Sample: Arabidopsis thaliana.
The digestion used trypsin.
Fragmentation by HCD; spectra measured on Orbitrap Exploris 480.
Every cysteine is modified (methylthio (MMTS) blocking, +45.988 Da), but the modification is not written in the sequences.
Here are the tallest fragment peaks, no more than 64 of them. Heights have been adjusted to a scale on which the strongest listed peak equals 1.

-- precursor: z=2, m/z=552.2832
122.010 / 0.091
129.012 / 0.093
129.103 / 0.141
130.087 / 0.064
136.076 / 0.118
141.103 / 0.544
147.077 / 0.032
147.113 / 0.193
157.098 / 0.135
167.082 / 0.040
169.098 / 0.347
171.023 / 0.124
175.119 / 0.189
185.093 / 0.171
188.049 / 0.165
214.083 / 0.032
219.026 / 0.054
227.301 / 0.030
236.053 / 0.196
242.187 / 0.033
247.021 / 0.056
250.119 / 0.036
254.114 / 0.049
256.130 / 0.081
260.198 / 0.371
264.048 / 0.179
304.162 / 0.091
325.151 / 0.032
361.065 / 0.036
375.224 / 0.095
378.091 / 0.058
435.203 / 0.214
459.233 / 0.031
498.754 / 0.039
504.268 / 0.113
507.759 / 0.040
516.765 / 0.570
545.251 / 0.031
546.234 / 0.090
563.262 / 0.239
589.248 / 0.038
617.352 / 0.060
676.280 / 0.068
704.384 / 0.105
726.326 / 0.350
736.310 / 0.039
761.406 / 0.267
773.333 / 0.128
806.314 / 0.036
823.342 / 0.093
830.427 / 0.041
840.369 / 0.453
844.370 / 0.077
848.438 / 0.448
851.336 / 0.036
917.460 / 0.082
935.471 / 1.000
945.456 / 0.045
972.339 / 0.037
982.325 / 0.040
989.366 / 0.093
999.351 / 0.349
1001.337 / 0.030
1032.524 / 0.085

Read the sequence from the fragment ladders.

A neutral mass of 1102.552 Da follows from the precursor at m/z 552.2832 with charge 2+.

y series, C-terminal residue first, counted from water plus a proton (19.018):
y1 147.113: +128.095 = K
y2 260.198: +113.085 = L/I
y3 375.224: +115.026 = D
y4 504.268: +129.044 = perhaps E
y5 617.352: +113.084 = L/I
y6 704.384: +87.032 = S
y7 761.406: +57.022 = G
y8 848.438: +87.032 = S
y9 935.471: +87.033 = S
y10 1032.524: +97.053 = P
The gap from the last y ion to the whole peptide (MH+) is 71.04, which corresponds to A

Reading the b ions from the N-terminus, with a proton (1.007) as the start:
b2 169.098: +168.091 = a gap, perhaps A + P
b3 256.130: +87.032 = S
b? 844.370: +588.240 = a gap of unknown composition
From: last b ion; to: whole peptide (MH+ - H2O); difference: 241.18 = a gap, perhaps K + L/I

So far the sequence reads APSSGSL[129.044]DLK, with masses in place of the unread parts. I and L are not distinguished.

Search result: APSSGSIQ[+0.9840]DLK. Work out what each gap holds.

Q[+0.9840] weighs 129.043, for the gap of 129.044.
Peptide mass: 1102.551 Da (calculated).

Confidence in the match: 99%
Assignments:
m/z 129.103: y1-H2O
m/z 130.087: y1-NH3
m/z 141.103: a2
m/z 147.113: y1
m/z 157.098: internal-PS-CO
m/z 167.082: internal-PS-H2O
m/z 169.098: b2
m/z 185.093: internal-PS
m/z 242.187: y2-H2O
m/z 256.130: b3
m/z 260.198: y2
m/z 325.151: b4-H2O
m/z 375.224: y3
m/z 459.233: y9-H2O++
m/z 504.268: y4
m/z 507.759: y10-H2O++
m/z 516.765: y10++
m/z 617.352: y5
m/z 704.384: y6
m/z 761.406: y7
m/z 830.427: y8-H2O
m/z 844.370: b9
m/z 848.438: y8
m/z 917.460: y9-H2O
m/z 935.471: y9
m/z 1032.524: y10